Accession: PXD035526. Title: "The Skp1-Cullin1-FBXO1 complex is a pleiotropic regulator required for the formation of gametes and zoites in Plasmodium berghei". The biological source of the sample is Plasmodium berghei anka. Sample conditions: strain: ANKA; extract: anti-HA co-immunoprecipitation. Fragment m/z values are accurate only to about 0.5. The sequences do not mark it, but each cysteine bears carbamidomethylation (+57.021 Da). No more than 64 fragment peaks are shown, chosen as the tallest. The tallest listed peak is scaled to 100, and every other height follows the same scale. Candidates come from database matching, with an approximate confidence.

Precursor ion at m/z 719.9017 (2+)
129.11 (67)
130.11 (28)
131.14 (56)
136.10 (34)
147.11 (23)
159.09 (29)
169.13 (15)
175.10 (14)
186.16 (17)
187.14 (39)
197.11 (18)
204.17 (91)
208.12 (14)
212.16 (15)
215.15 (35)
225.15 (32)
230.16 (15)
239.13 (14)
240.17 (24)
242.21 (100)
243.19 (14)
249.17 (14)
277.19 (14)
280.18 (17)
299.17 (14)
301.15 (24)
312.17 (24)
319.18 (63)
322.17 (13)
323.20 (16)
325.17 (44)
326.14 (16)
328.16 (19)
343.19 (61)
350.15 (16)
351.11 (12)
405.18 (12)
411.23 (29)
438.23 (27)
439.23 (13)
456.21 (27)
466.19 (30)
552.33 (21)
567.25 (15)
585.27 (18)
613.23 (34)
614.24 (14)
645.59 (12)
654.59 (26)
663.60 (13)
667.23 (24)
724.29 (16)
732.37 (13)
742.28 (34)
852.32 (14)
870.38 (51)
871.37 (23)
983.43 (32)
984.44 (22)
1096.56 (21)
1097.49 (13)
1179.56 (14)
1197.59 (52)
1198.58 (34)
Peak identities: y1 +K (147.11), y2 +G (204.17), y3 +N(+0.98) (319.18), y4 +F (466.19), y5 +F (613.23), y6 +E (742.28), y7 +K (870.38), y8 +I (983.43), y9 +L (1096.56), y10 +T (1197.59), y11++ +Q (663.60), b2 +IQ (242.21), b3 +T (343.19), b4 +L (456.21), y1-H2O (129.11), y2-H2O (186.16), y3-H2O (301.15), y6-H2O (724.29), y10-H2O (1179.56), b2-NH3 (225.15), b3-H2O (325.17), b4-H2O (438.23), b5-NH3 (552.33), y5 isotope (614.24), y7 isotope (871.37), y8 isotope (984.44), y9 isotope (1097.49), y10 isotope (1198.58)
Proposed sequence: IQTLIKEFFN(+0.98)GK
Posterior probability: 99%
Also possible: nothing close
Mods: deamidation on N10 | Molecular formula: C68H107N15O19 | Precursor mass error: +1.4 ppm | Matched intensity: 58% | Neutral mass: 1437.789 Da | Order taken from the database: none